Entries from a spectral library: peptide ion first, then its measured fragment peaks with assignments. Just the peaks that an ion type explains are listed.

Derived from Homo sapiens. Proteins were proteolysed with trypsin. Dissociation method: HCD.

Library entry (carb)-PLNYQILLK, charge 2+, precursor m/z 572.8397
[84.0453:45] "imm(Q-NH3)",
[84.0813:43] "imm(K-NH3)",
[86.0969:704] "imm(L/I)",
[101.0714:70] "imm(Q)",
[113.0709:531] "a1",
[129.1023:174] "y1-H2O",
[130.0862:94] "y1-NH3",
[136.0756:416] "imm(Y)",
[141.0656:999] "b1",
[147.1131:181] "y1",
[226.1553:82] "a2",
[254.1495:264] "b2",
[260.1966:86] "y2",
[368.1942:52] "b3",
[373.2801:56] "y3",
[486.3647:51] "y4",
[519.2554:196] "int LNYQ",
[614.4224:62] "y5",
[777.4845:75] "y6",
[891.5277:335] "y7",
[1004.6063:98] "y8"
Estimated probability: 0.99

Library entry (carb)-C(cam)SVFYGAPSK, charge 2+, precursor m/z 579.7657
[84.0814:170] "imm(K-NH3)",
[120.0811:425] "imm(F)",
[129.1024:365] "y1-H2O",
[130.0863:121] "y1-NH3",
[133.0431:434] "imm(C(cam))",
[136.0757:531] "imm(Y)",
[147.1126:266] "y1",
[157.0971:40] "int PS-CO",
[176.0488:400] "a1",
[185.0918:97] "int PS",
[204.0435:315] "b1",
[216.1340:52] "y2-H2O",
[226.1180:53] "int GAP",
[234.1450:201] "y2",
[273.0647:369] "b2-H2O",
[291.0751:111] "b2",
[292.1291:61] "int YGA",
[313.1870:132] "y3-H2O",
[331.1971:999] "y3",
[368.1594:127] "int FYG",
[372.1340:163] "b3-H2O",
[390.1439:63] "b3",
[402.2350:144] "y4",
[459.2562:305] "y5",
[622.3200:275] "y6",
[769.3870:299] "y7",
[955.4783:54] "y9"
Estimated probability: 0.99

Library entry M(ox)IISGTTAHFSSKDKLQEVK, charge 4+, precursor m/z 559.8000
[101.0715:215] "imm(Q)",
[102.0554:205] "imm(E)",
[110.0717:549] "imm(H)",
[120.0810:278] "imm(F)",
[129.1024:999] "y1-H2O",
[130.0864:339] "y1-NH3",
[147.1128:556] "y1",
[197.1285:106] "b2-CH4SO",
[233.1316:627] "a2",
[246.1809:251] "y2",
[261.1261:127] "b2",
[374.2099:86] "b3",
[654.8580:68] "y11²⁺",
[720.3651:115] "b7",
[723.3932:136] "y12²⁺",
[859.4883:67] "y7",
[931.9815:134] "y17²⁺"
Estimated probability: 0.90

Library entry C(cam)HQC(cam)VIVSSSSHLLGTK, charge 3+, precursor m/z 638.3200
[147.1130:237] "y1",
[298.0972:455] "b2",
[305.1806:125] "y3",
[343.1293:118] "b5²⁺",
[418.2662:211] "y4",
[426.1557:295] "b3",
[508.7707:158] "y10²⁺",
[531.3519:185] "y5",
[586.1869:518] "b4",
[657.2630:153] "a5",
[668.4142:116] "y6",
[685.2548:999] "b5",
[755.4482:127] "y7",
[798.3364:650] "b6",
[842.4795:215] "y8",
[929.5098:270] "y9",
[998.5335:127] "y10-H2O",
[1016.5396:831] "y10",
[1115.6115:310] "y11"
Estimated probability: 0.99